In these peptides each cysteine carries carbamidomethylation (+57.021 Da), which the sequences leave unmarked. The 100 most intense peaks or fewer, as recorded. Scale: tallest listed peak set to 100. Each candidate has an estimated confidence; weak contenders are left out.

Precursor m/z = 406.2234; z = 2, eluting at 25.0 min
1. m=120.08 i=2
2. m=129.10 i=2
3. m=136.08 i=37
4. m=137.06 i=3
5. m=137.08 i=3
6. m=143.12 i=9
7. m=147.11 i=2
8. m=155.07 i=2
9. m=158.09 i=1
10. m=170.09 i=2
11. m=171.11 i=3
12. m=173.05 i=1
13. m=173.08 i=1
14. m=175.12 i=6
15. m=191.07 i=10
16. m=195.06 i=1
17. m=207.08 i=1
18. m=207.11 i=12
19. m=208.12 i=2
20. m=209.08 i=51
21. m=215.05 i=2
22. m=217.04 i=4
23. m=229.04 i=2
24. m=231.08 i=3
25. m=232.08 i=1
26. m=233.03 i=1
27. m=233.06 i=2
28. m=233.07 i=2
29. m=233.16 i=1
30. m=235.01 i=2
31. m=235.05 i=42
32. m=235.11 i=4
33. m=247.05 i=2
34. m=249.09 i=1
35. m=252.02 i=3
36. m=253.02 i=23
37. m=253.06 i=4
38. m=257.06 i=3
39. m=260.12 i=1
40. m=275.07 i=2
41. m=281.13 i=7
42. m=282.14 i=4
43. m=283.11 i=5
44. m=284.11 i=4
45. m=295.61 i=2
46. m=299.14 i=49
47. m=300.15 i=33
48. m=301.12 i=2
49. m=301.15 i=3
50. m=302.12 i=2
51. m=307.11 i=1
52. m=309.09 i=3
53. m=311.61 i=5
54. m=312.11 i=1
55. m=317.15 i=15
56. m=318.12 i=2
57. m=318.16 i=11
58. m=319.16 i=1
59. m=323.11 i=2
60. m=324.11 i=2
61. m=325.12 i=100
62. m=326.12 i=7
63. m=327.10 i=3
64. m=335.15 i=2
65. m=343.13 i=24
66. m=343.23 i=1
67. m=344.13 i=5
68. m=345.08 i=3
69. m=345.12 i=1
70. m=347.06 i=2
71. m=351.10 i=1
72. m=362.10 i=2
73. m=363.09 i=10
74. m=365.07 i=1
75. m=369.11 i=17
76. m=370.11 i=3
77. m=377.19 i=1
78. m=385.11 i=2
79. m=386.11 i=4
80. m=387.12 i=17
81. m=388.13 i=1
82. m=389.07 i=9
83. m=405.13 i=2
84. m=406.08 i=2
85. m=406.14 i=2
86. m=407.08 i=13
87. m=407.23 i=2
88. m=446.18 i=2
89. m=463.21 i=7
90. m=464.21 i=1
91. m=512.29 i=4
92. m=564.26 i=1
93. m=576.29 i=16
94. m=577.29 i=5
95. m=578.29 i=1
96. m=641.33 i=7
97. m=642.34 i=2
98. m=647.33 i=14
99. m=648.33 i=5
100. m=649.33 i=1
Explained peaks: no ion series assigned
Peptide matches: unknown
Neutral mass: 810.432 Da

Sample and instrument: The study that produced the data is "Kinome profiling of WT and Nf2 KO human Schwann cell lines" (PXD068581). The sample under study is from Homo sapiens. Sample details: strain: hTERT ipn02.3 2lambda Schwann cell line; material: cultured Schwann cells; genotype: NF2 knockout; clone: NF2 knockout clone 3; medium: DMEM with 10% fetal bovine serum; extract: multiplexed kinase inhibitor bead (MIB) enrichment. Digestion enzyme: trypsin. Instrument and fragmentation method: Q Exactive HF, HCD.